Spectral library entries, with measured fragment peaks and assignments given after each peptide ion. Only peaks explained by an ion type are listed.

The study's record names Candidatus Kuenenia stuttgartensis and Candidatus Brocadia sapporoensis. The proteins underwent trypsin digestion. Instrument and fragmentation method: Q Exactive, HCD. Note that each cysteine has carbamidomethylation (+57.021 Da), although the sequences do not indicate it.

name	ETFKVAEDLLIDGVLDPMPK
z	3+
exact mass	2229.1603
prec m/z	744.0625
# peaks
213.088:0.11 "b2-H2O",226.156:0.14 "y2-H2O",244.167:1.00 "y2",328.189:0.08 "internal VLD",342.202:0.13 "internal DLL",472.261:0.81 "y4"
605.334:0.08 "b5",700.379:0.12 "y6",805.403:0.07 "b7",856.462:0.19 "y8",902.424:0.09 "b8-H2O",920.430:0.18 "b8"
971.492:0.31 "y9",1033.516:0.18 "b9",1084.580:0.11 "y10"
Estimated confidence: high, 99%

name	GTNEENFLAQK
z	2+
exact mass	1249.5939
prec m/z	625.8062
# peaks
87.056:0.79 "immonium N",101.072:0.21 "immonium Q",102.056:0.30 "immonium E",120.081:0.54 "immonium F",129.103:0.74 "y1-H2O",130.087:0.44 "y1-NH3"
131.082:0.52 "a2",141.066:0.45 "b2-H2O",147.113:0.82 "y1",159.077:0.36 "b2",255.110:0.21 "b3-H2O",257.161:0.37 "y2-H2O"
258.146:0.64 "y2-NH3",275.172:0.37 "y2",346.210:1.00 "y3",355.125:0.11 "internal NEE-H2O",373.140:0.15 "internal NEE",375.203:0.28 "internal NFL"
391.163:0.16 "internal ENF",459.294:0.47 "y4",606.363:0.27 "y5",720.407:0.38 "y6",849.450:0.28 "y7",978.497:0.13 "y8"
Estimated confidence: high, 99%

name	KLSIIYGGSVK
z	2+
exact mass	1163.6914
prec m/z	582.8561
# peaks
84.082:0.64 "immonium K-NH3",86.097:1.00 "immonium L/I",101.108:0.05 "a1",129.103:0.83 "y1-H2O",130.087:0.17 "y1-NH3",136.076:0.28 "immonium Y"
147.113:0.29 "y1",242.187:0.05 "b2",447.261:0.06 "y5",610.323:0.08 "y6",723.411:0.06 "y7",923.523:0.12 "y9"
1036.611:0.04 "y10"
Estimated confidence: high, 99%